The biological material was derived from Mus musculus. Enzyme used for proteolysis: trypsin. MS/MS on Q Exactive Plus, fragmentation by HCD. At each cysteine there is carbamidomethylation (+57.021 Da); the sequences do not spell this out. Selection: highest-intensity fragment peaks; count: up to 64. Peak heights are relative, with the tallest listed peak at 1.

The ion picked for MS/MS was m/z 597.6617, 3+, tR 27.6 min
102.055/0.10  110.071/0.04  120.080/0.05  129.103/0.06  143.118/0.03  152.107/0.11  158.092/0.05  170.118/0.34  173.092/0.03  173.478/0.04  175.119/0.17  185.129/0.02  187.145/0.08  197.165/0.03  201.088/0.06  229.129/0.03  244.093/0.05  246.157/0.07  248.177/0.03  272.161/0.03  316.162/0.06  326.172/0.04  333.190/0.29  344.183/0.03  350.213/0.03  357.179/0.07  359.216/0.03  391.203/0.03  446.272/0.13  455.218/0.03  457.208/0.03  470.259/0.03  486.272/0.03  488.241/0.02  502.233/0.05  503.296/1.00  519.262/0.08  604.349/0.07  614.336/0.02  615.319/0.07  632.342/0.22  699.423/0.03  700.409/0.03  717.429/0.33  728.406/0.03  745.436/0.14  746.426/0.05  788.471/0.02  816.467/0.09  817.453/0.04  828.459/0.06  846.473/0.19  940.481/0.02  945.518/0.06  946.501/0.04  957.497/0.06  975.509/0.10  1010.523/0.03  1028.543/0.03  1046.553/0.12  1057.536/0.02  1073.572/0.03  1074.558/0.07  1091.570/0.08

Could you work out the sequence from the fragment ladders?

The precursor at m/z 597.6617 with charge 3+ has a neutral mass of 1789.963 Da.

From the C-terminus, the y series, with water plus one proton (19.018) as its origin:
y1 175.119: +156.101 = R
y2 246.157: +71.038 = A
y3 333.190: +87.033 = S
y4 446.272: +113.082 = L/I
y5 503.296: +57.024 = G
y? 717.429: +214.133 = tentatively L/I + T, order unknown
y? 846.473: +129.044 = E
y? 975.509: +129.036 = E
y? 1046.553: +71.044 = A
The whole peptide (MH+) lies 744.42 above the last y ion, matching a gap that this step does not resolve

b ions: N-terminus first, starting mass one proton (1.007):
b? 391.203: +390.196 = a gap that this step does not resolve
b? 519.262: +128.059 = Q
b? 632.342: +113.080 = L/I
b? 745.436: +113.094 = L/I
b? 816.467: +71.031 = A
b? 945.518: +129.051 = E
b? 1074.558: +129.040 = E

These singly charged ions give only part of the sequence: <390.196>QLLAEE<214.133>GLSAR. Leu and Ile weigh the same, so both are written L.

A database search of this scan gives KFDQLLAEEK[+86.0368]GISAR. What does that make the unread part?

KFD accounts for the 390.196 gap (calc. 390.190).
K[+86.0368] accounts for the 214.133 gap (calc. 214.132).
Total: 1789.957 Da calculated, 1789.963 Da from the precursor.

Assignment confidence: fairly confident, 90%
Fragment annotation: y5 at 503.296, y6 at 717.429, y3 at 333.190, b5 at 632.342, y7 at 846.473, y1 at 175.119, b6 at 745.436, y4 at 446.272, y9 at 1046.553, Imm-E at 102.055, y8 at 975.509, b7 at 816.467, b4 at 519.262, a5 at 604.349, b5-NH3 at 615.319, b9 at 1074.558, int. DQL at 357.179, y2 at 246.157, y3-NH3 at 316.162, int. AE at 201.088, b8 at 945.518, y8-H2O at 957.497, y7-H2O at 828.459, b4-NH3 at 502.233, Imm-F at 120.080, int. DQ at 244.093, y1-NH3 at 158.092, int. EK[+86.0368]-H2O at 326.172, int. AE-CO at 173.092, y9-H2O at 1028.543, y5-NH3 at 486.272, b3 at 391.203, y2-NH3 at 229.129, b6-NH3 at 728.406, int. EK[+86.0368] at 344.183, y6-H2O at 699.423, y6²⁺ at 359.216, y6-H2O²⁺ at 350.213, y6-NH3 at 700.409, a2 at 248.177, int. K[+86.0368]G at 272.161, b5-H2O at 614.336, b9-NH3 at 1057.536, int. LA at 185.129, a7 at 788.471